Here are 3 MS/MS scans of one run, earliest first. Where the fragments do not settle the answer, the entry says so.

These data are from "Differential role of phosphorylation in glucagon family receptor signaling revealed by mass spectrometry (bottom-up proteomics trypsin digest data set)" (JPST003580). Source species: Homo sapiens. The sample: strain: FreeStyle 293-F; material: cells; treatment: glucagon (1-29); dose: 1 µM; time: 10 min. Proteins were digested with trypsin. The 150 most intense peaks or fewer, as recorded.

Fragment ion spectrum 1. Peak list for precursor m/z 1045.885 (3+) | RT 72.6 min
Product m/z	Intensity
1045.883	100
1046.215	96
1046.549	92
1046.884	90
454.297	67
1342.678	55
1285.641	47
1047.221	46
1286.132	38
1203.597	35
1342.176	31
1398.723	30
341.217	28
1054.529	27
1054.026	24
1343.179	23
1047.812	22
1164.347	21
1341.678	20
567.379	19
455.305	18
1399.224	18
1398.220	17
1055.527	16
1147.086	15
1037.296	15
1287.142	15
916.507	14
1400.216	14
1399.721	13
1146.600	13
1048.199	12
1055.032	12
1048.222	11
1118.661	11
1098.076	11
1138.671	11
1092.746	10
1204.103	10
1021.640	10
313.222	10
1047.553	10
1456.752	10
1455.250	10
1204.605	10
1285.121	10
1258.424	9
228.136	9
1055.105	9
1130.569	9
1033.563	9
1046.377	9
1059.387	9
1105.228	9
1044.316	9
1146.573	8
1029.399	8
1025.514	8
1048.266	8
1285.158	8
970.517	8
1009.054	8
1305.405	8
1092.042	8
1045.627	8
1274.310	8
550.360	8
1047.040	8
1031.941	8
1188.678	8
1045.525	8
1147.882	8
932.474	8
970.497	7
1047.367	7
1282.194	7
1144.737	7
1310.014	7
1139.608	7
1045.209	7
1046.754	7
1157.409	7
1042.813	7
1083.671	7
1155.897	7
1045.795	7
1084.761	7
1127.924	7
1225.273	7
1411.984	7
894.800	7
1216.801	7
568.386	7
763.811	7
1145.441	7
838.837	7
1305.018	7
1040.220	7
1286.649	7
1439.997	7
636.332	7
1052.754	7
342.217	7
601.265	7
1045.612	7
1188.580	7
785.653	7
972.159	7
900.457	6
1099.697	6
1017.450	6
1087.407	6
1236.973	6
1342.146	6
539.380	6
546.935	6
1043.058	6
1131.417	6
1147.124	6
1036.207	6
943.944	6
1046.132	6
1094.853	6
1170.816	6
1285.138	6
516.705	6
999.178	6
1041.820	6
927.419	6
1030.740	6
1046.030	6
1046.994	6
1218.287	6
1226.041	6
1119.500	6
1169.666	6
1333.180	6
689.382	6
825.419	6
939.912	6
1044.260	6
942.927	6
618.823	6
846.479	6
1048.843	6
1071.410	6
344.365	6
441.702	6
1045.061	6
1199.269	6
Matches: {"NLLILYDAIGTLADSVGHHLNQPEYIQK": "probable, 90%"}
Monoisotopic mass: 3134.6400 Da | Explained intensity: 48% | Precursor neutral mass: 3134.633 Da | Order not shown by the fragments: N1-L2, D7-A8, T11-D14, S15-K28
Annotation: 825.419 y14++; 1025.514 y18++; 1054.026 y19++; 1203.597 y22++; 1285.138 y23++; 1341.678 y24++; 1398.220 y25++; 932.474 y25+++; 228.136 b2; 341.217 b3; 454.297 b4; 567.379 b5; 916.507 b8; 1333.180 y24-NH3++; 550.360 b5-NH3; 1169.666 b11-H2O; 313.222 a3; 1040.220 precursor-NH3+++; 1045.883 precursor+++; 455.305 b4 M+1; 568.386 b5 M+1; 1046.215 precursor+++ M+1; 1046.549 precursor+++ M+2; 1046.884 precursor+++ M+3; 1054.529 y19++ M+1; 1055.032 y19++ M+2; 1055.527 y19++ M+3; 1204.103 y22++ M+1; 1204.605 y22++ M+2; 1342.176 y24++ M+1; 1342.678 y24++ M+2; 1343.179 y24++ M+3; 1398.723 y25++ M+1; 1399.224 y25++ M+2; 1399.721 y25++ M+3

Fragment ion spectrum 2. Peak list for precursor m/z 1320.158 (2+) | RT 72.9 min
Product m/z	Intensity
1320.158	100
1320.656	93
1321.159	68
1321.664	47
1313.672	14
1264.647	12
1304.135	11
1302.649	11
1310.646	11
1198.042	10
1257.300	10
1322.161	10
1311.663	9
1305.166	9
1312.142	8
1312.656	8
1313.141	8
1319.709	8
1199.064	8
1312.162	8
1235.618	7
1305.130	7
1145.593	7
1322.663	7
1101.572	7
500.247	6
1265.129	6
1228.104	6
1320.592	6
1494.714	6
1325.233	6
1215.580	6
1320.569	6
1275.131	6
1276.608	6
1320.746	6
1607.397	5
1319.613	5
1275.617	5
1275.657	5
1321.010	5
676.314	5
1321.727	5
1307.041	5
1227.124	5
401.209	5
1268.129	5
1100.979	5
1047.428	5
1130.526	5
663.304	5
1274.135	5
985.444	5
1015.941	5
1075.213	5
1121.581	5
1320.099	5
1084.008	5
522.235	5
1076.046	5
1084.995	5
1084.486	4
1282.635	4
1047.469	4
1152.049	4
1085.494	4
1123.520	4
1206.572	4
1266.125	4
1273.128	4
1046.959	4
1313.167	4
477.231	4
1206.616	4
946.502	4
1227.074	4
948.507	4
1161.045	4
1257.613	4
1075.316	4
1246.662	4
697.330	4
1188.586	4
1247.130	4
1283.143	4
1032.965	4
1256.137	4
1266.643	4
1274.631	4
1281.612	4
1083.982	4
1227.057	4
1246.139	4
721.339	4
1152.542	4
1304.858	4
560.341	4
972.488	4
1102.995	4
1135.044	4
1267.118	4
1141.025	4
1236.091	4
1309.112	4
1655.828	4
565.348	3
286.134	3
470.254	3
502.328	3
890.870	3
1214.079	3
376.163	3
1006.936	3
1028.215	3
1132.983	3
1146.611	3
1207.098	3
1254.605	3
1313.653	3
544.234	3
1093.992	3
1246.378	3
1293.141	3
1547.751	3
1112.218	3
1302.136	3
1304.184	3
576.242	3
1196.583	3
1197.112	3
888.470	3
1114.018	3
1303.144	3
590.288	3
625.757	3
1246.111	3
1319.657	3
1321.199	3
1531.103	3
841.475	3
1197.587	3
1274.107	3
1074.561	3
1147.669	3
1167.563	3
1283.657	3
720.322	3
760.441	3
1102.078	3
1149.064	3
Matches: {"WEAYLGLLQAEYTEGDALDALGLK": "uncertain, 55%", "GEIIAKQGGGGGGGSVPGIERM(+15.99)GPGIDR at M+1": "outside chance, 15%"}
Precursor neutral mass: 2638.301 Da
Annotation (first sequence): 1101.572 y11; 1494.714 y14; 1227.124 y23++; 663.304 b5; 720.322 b6; 946.502 b8; 1074.561 b9; 1145.593 b10; 1547.751 y15-H2O; 1257.613 b11-NH3; 1320.158 precursor++; 1320.656 precursor++ M+1; 1321.159 precursor++ M+2; 1321.664 precursor++ M+3

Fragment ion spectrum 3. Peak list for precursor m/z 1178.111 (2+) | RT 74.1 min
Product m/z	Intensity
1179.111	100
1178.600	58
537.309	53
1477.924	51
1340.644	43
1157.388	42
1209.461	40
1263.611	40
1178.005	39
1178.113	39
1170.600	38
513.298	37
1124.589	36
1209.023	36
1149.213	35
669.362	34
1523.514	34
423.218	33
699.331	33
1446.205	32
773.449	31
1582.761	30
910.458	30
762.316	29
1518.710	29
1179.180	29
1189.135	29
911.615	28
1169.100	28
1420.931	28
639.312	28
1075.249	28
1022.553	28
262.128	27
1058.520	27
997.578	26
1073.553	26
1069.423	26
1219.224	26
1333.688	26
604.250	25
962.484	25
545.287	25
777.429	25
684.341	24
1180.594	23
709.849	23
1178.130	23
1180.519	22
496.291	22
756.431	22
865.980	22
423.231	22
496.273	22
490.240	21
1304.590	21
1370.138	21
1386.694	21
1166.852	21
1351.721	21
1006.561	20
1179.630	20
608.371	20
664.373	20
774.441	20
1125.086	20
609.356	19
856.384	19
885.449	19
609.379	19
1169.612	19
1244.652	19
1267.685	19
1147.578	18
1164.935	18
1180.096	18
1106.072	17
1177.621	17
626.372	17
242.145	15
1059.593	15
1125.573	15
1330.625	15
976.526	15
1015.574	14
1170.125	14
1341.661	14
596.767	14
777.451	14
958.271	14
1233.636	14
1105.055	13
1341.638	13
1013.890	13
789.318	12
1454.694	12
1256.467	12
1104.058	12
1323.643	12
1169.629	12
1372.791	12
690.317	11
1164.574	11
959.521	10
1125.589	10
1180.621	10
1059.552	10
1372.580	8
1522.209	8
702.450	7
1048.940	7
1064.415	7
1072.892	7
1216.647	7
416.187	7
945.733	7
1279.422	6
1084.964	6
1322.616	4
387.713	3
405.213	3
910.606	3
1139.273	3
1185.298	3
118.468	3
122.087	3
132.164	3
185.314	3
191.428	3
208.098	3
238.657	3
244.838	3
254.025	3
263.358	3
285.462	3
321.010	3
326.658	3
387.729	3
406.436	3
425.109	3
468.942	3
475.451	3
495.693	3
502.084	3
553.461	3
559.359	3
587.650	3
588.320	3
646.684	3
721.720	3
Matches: {"QLASLLFELGC(+57.02)TSSALQIFEK": "probable, 90%"}
Monoisotopic mass: 2354.2192 Da | Explained intensity: 20% | Precursor neutral mass: 2354.207 Da | Order not shown by the fragments: Q1-L2, A3-L5, E8-L9, G10-T12, S13-A15, Q17-I18, F19-K21
Annotation: 423.218 y3; 664.373 y5; 777.451 y6; 1022.553 y9; 1340.644 y12; 1582.761 y14; 242.145 b2; 513.298 b5; 626.372 b6; 773.449 b7; 1015.574 b9; 1333.688 b12; 405.213 y3-H2O; 1322.616 y12-H2O; 1323.643 y12-NH3; 1105.055 y20-H2O++; 496.273 b5-NH3; 608.371 b6-H2O; 609.356 b6-NH3; 756.431 b7-NH3; 885.449 b8-NH3; 997.578 b9-H2O; 1169.100 precursor-H2O++; 1178.113 precursor++; 1341.638 y12 M+1